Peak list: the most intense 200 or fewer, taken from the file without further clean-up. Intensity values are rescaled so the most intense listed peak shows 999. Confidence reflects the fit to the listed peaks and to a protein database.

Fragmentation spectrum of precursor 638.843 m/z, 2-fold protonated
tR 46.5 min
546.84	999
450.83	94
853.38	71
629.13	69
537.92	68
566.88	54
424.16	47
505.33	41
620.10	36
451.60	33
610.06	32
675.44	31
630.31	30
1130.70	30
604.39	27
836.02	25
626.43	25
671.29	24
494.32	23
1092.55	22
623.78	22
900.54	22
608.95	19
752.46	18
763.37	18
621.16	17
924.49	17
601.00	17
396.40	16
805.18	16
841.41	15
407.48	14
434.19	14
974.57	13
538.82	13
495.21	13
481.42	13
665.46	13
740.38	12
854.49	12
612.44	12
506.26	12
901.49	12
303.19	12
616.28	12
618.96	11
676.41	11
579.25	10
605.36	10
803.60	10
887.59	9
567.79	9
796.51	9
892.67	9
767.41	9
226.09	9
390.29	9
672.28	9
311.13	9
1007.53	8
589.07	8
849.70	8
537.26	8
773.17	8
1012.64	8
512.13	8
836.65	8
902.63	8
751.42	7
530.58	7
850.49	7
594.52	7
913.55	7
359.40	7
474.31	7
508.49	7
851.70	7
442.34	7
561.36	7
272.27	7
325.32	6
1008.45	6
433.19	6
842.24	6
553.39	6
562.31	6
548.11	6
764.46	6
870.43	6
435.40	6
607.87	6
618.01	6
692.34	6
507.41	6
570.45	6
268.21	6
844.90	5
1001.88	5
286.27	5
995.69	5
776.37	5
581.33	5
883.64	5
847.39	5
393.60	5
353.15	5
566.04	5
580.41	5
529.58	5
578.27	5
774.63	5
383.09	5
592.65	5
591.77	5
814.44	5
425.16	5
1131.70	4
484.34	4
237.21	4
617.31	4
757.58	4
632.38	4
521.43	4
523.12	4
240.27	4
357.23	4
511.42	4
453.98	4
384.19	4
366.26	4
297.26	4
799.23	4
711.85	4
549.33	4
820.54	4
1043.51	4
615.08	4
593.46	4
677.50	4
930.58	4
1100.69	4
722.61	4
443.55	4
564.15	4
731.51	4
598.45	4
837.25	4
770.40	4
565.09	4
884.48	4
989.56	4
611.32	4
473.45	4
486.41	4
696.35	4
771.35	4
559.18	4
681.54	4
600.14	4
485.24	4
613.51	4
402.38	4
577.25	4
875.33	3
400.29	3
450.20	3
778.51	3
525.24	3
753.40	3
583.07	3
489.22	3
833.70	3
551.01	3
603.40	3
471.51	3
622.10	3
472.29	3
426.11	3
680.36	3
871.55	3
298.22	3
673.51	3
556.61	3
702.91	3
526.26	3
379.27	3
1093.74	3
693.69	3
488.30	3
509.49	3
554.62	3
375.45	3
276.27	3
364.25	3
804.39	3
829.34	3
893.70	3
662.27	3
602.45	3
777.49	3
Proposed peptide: ALPAAGMQFSGVK [99%]
Modified residues: none
Theoretical neutral mass: 1275.6645 Da
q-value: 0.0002
Source protein: Lipoprotein (BAE27_09280, A0A1E7YXS7)
Organism: Acidithiobacillus caldus
Precursor neutral mass: 1275.671 Da
Order not shown by the fragments: A1-L2, P3-A5, G6-V12
Matched peaks:
- y8, 853.38
- y11, 1092.55
- y11++, 546.84
- b5, 424.16
- b12, 1130.70
- y11-H2O++, 537.92
- b5 isotope, 425.16
- y8 isotope, 854.49
- y11 isotope, 1093.74
- b12 isotope, 1131.70

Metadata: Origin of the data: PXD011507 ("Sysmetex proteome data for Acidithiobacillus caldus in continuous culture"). The sample comes from Acidithiobacillus caldus. Recorded for this sample: strain: DSM 8584; genome: GCF_000175575.2; setting: axenic continuous culture, 38 °C; medium: Mackintosh basal salt medium with 5 mM potassium tetrathionate, pH 2.0. Digestion: trypsin. Setup: LTQ Orbitrap Elite, CID. MS2 resolution: low (0.5 m/z tolerance).